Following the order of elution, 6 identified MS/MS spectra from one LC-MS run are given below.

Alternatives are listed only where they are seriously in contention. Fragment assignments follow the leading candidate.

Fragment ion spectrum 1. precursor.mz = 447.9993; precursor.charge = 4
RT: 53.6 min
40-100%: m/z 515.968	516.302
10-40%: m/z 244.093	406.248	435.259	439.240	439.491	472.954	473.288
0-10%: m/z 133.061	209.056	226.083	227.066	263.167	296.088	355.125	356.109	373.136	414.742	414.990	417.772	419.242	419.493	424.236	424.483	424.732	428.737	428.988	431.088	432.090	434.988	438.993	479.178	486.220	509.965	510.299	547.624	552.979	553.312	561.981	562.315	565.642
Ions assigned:
y4++: 263.17
y7++ +PVL: 417.77
y10+++ +PRE: 406.25
y11+++ +S: 435.26
y12+++ +L: 472.95
y13+++ +E: 515.97
y14++++ +Q: 419.24
b2 +DQ: 244.09
b3 +E: 373.14
b4 +L: 486.22
y8-H2O++: 473.29
b2-H2O: 226.08
b2-NH3: 227.07
b3-H2O: 355.13
b3-NH3: 356.11
y14++++ isotope: 419.49
y13+++ isotope: 516.30
Matches:
  DQELSPREPVLPPRR, probability 90%
Elemental formula: C77H129N25O24
Source protein: NADH dehydrogenase [ubiquinone] 1 beta subcomplex subunit 6 (Ndufb6, Q3UIU2)
Measured neutral mass: 1787.968 Da

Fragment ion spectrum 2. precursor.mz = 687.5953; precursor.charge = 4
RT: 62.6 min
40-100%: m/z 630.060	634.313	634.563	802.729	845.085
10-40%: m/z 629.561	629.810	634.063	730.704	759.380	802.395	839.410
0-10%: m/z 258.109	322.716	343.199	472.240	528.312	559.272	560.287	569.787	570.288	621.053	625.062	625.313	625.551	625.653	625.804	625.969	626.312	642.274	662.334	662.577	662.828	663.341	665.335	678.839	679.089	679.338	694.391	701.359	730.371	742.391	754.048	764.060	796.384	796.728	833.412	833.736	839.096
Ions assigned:
y5++: 322.72
y12++: 694.39
y16+++: 625.65
y17+++ +L: 663.34
y18+++ +N: 701.36
y19+++ +S: 730.37
y20+++ +S: 759.38
y21+++ +E: 802.40
y22+++ +Q: 845.09
y22++++: 634.06
y23++++ +I: 662.33
b3 +TIQ: 343.20
b4 +E: 472.24
b5 +S: 559.27
y22++++ isotope: 634.31
y22++++ 2nd isotope: 634.56
y19+++ isotope: 730.70
y21+++ isotope: 802.73
Matches:
  TIQESSNLNEEDTGVTNRDLISRR, probability 90%
Elemental formula: C110H187N37O45
Source protein: Rho GTPase-activating protein 21 (Arhgap21, Q6DFV3)
Measured neutral mass: 2746.352 Da

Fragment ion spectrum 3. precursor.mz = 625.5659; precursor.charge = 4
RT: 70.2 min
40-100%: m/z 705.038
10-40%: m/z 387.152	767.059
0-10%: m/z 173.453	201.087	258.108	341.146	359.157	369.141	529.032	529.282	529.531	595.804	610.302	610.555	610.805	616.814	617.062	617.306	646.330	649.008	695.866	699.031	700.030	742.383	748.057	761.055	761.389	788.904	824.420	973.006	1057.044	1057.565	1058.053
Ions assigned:
y11++: 595.80
y12++ +T: 646.33
y13++ +V: 695.87
y14++ +W: 788.90
y15++ +A: 824.42
y18++ +PTV: 973.01
y18+++: 649.01
y20++ +PA: 1057.04
y20+++: 705.04
y21+++ +E: 748.06
y22+++ +G: 767.06
b2 +AE: 201.09
b3 +G: 258.11
b4 +E: 387.15
b4-H2O: 369.14
a4: 359.16
Matches:
  AEGEPAPTVAWVTPQHHSVTAASR, probability 90%
Elemental formula: C109H167N33O35
Source protein: Leucine-rich repeat and immunoglobulin-like domain-containing nogo receptor-interacting protein 3 (Lingo3, Q6GQU6)
Measured neutral mass: 2498.234 Da

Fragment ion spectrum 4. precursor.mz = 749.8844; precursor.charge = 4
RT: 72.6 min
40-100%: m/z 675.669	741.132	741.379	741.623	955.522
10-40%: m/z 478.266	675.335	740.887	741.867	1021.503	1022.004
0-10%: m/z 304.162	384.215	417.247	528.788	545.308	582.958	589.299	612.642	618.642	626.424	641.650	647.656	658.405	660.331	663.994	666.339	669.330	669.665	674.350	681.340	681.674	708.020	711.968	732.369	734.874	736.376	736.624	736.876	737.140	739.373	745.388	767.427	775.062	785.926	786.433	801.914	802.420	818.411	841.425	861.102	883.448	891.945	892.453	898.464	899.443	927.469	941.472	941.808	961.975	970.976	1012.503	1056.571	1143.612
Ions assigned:
y2 +ER: 304.16
y3 +I: 417.25
y4 +Q: 545.31
y5 +E: 674.35
y6 +A: 745.39
y8 +PI: 955.52
y8++: 478.27
y9 +T: 1056.57
y9++: 528.79
y10 +S: 1143.61
b7: 767.43
b7++: 384.22
b16++: 841.43
b17++ +T: 891.95
b18++ +A: 927.47
b18+++: 618.64
b19++ +S: 970.98
b19+++: 647.66
b20++ +T: 1021.50
b20+++: 681.34
b23+++ +PIA: 775.06
b26+++ +EQI: 898.46
b27+++ +E: 941.47
y14-H2O++: 736.38
y14-NH3++: 736.88
b19-H2O++: 961.98
b20-H2O++: 1012.50
b20+++ isotope: 681.67
b17++ isotope: 892.45
b27+++ isotope: 941.81
b20++ isotope: 1022.00
Matches:
  RMAPTPIPTRSPSDSSTASTPIAEQIER, probability 90%
Elemental formula: C125H210N38O45S
Source protein: Drebrin (Dbn1, Q9QXS6)
Measured neutral mass: 2995.508 Da

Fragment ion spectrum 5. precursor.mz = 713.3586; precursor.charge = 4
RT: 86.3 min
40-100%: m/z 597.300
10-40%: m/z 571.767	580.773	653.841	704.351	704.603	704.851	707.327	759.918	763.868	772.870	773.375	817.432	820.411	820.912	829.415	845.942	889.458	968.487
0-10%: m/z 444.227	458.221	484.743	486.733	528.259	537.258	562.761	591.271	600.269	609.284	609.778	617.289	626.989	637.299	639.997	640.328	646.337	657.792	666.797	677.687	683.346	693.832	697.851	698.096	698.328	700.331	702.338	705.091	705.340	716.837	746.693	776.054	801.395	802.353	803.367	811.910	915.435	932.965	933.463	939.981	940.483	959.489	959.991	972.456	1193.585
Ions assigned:
y7: 683.35
y10 +PST: 968.49
y10++: 484.74
y13 +PGA: 1193.59
y13++: 597.30
y14++ +L: 653.84
y16++ +VL: 759.92
y17++ +D: 817.43
y18++ +G: 845.94
y19++ +S: 889.46
y20++ +T: 939.98
y20+++: 626.99
b7: 802.35
b8 +L: 915.44
b8++: 458.22
b9 +G: 972.46
b9++: 486.73
b10++ +T: 537.26
b11++ +S: 580.77
b12++ +G: 609.28
b13++ +D: 666.80
b15++ +VL: 772.87
b16++ +L: 829.42
y21-H2O++: 959.49
b11-H2O++: 571.77
b13-H2O++: 657.79
b14-H2O++: 707.33
b15-H2O++: 763.87
b16-H2O++: 820.41
b19-H2O++: 932.97
b19-NH3++: 933.46
b15++ isotope: 773.38
b16-H2O++ isotope: 820.91
y20++ isotope: 940.48
y21-H2O++ isotope: 959.99
Matches:
  GLRGEC(+57.02)ELGTSGDVLLPGAPSTGHGLGDK, probability 90%
Elemental formula: C119H196N36O43S
Source protein: Leucine rich adaptor protein 1 (Lurap1, Q9D6I9)
Measured neutral mass: 2849.405 Da

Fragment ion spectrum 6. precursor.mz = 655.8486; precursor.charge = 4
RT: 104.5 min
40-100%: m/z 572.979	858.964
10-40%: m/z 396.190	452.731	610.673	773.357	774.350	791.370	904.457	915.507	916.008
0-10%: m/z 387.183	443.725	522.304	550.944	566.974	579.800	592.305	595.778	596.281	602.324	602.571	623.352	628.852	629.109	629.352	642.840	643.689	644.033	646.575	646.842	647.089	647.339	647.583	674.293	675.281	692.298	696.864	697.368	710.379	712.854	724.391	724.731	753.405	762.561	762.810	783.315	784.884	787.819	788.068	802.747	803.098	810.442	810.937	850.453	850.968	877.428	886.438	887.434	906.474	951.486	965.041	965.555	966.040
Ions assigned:
y12++: 628.85
y13++ +Y: 710.38
y15++ +SI: 810.44
y16++ +P: 858.96
y16+++: 572.98
y17++ +I: 915.51
y17+++: 610.67
y18++ +V: 965.04
y18+++: 643.69
y21+++ +GNA: 724.39
y22+++ +S: 753.41
b7: 692.30
b8 +V: 791.37
b9 +I: 904.46
y16-NH3++: 850.45
b7-H2O: 674.29
b7-NH3: 675.28
b8-H2O: 773.36
b8-NH3: 774.35
b9-H2O: 886.44
b9-NH3: 887.43
y12++ isotope: 629.35
y21+++ isotope: 724.73
y15++ isotope: 810.94
y17++ isotope: 916.01
Matches:
  QSFSGNAVIPSIYANGNHLVLGPHK, probability 90%
Elemental formula: C118H182N34O34
Source protein: Immunoglobulin superfamily member 11 (Igsf11, P0C673)
Measured neutral mass: 2619.365 Da

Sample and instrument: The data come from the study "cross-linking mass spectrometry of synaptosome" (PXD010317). The biological material was derived from Mus musculus. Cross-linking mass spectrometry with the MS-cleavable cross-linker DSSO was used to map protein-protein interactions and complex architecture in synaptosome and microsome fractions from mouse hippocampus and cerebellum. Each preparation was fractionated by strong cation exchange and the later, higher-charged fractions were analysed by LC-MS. The sample: run type: fraction series; strain: C57BL/6; material: cerebellum; extract: synaptosome fraction; treatment: DSSO cross-linking; fraction: SCX fraction 17. Protease used: trypsin. How were the spectra acquired? On LTQ Orbitrap Elite, using CID.